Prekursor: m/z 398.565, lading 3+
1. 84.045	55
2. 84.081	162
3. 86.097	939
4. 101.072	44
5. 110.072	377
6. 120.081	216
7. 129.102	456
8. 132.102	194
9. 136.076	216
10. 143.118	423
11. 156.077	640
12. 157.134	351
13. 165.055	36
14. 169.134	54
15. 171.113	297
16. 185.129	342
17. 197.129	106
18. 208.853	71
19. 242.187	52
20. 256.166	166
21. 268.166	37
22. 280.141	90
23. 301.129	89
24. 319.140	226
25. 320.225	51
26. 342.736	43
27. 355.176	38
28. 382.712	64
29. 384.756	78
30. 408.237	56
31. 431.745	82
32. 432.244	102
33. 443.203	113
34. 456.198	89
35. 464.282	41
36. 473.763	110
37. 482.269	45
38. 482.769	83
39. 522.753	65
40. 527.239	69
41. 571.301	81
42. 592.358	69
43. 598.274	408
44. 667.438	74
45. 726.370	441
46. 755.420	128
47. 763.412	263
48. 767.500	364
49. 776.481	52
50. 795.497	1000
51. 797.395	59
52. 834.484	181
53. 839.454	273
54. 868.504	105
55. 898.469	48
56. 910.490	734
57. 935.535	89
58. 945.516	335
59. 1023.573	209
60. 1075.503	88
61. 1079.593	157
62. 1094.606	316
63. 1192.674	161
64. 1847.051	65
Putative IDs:
#1 VAIALKAAHYH, very strong
Modifications: none; Intensity explained: 57%; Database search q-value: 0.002; Protein match: Protein S100-A12 (S100A12, P80511); Position in protein: 78-88; Taxon: Homo sapiens; Residues whose order the peaks leave open: none
Identified fragments: imm. K-NH3 = 84.081 | imm. L/I = 86.097 | imm. H = 110.072 | imm. Y = 136.076 | a(2) = 143.118 | y(1) = 156.077 | internal AI-CO = 157.134 | b(2) = 171.113 | internal AI = 185.129 | internal LK = 242.187 | internal AIA = 256.166 | internal AAH = 280.141 | y(2)-H2O = 301.129 | y(2) = 319.140 | y(6)-NH3^2+ = 355.176 | internal KAAH = 408.237 | internal AAHY = 443.203 | y(3) = 456.198 | y(4) = 527.239 | y(5) = 598.274 | y(6) = 726.370 | y(7) = 839.454 | y(8) = 910.490 | y(9) = 1023.573 | y(10) = 1094.606

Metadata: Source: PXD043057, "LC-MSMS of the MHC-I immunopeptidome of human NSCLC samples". Sample from Homo sapiens. The experiment did not involve protease digestion of the sample. The peptides were measured on orbitrap.